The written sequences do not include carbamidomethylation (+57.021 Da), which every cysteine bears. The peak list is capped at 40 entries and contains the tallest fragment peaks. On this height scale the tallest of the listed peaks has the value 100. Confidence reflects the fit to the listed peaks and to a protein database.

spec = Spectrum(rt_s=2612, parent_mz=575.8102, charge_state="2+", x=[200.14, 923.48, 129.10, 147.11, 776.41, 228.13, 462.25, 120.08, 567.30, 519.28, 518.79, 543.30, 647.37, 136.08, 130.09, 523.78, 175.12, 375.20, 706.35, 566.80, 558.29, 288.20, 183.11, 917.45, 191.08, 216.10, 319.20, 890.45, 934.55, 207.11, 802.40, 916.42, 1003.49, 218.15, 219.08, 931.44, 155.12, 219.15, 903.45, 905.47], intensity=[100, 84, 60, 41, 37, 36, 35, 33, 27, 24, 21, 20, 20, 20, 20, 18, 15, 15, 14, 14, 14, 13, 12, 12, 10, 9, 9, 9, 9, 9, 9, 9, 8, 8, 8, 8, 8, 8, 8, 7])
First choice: NLFEKAETAK
Est. probability: 0.99
Alternatives: none in contention
Formula: C51H83N13O17
Precursor mass error: +2.5 ppm
Bonds covered: 8 of 9
Protein: Small ribosomal subunit protein uS4 (rpsD, A0A139L2R5)
Protein's organism: Bacteroides intestinalis
Peak labels:
* 147.11 = y1
* 218.15 = y2
* 319.20 = y3
* 519.28 = y5
* 647.37 = y6
* 776.41 = y7
* 923.48 = y8
* 462.25 = y8 2+
* 518.79 = y9 2+
* 228.13 = b2
* 375.20 = b3
* 129.10 = y1-H2O
* 130.09 = y1-NH3
* 905.47 = y8-H2O
* 200.14 = a2
* 567.30 = prec-NH3 2+
* 120.08 = imm(F)

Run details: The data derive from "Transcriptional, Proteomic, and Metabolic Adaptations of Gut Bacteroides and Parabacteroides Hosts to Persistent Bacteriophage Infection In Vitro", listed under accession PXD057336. Cleavage enzyme: trypsin. Acquisition details: instrument Orbitrap Exploris 480, fragmentation HCD.